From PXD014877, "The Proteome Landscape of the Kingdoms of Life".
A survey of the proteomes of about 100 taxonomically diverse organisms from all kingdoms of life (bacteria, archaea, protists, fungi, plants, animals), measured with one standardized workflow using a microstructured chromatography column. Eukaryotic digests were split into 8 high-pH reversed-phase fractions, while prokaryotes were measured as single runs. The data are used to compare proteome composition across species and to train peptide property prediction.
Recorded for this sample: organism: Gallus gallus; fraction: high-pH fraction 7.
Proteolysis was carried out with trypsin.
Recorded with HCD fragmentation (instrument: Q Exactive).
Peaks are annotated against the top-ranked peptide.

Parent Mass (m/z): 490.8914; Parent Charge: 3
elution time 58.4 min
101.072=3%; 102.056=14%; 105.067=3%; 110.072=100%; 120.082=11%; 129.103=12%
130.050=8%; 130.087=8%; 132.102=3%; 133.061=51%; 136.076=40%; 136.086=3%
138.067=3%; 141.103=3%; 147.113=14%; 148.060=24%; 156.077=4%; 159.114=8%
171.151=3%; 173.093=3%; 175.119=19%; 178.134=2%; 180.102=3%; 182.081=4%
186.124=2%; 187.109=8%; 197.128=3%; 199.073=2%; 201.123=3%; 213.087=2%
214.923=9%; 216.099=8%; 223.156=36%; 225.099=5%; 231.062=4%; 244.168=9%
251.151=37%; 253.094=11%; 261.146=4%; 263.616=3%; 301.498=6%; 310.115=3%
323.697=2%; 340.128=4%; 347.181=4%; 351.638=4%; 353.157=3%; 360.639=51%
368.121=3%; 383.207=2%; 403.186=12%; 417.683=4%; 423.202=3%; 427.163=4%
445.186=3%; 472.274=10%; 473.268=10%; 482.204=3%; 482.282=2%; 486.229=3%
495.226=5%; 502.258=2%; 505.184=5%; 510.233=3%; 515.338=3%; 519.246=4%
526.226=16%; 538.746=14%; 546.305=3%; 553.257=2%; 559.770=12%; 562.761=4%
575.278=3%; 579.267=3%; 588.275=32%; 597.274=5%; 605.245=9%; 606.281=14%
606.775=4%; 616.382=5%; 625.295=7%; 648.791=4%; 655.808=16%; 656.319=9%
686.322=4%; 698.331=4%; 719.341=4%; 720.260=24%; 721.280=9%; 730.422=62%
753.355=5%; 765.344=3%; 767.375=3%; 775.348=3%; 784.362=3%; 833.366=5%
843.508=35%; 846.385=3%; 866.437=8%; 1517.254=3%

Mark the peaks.
133.061 [y2 +GG], 775.348 [y8], 846.385 [y9 +A], 187.109 [b2 +VS], 526.226 [b5 +SHD], 263.616 [b5 2+], 625.295 [b6 +V], 753.355 [b8 +AG], 866.437 [b9 +L], 502.258 [b10 2+ +H], 559.770 [b11 2+ +D], 588.275 [b12 2+ +G], 698.331 [b14 2+ +YG], 579.267 [b12-H2O 2+], 159.114 [a2], 310.115 [int(HDG)], 340.128 [int(SHD)], 423.202 [int(HDVA)], 110.072 [imm. H], 136.076 [imm. Y]

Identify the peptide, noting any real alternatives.
VSSHDVAGLHDGYGG - very strong

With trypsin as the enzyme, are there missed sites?
Zero missed sites.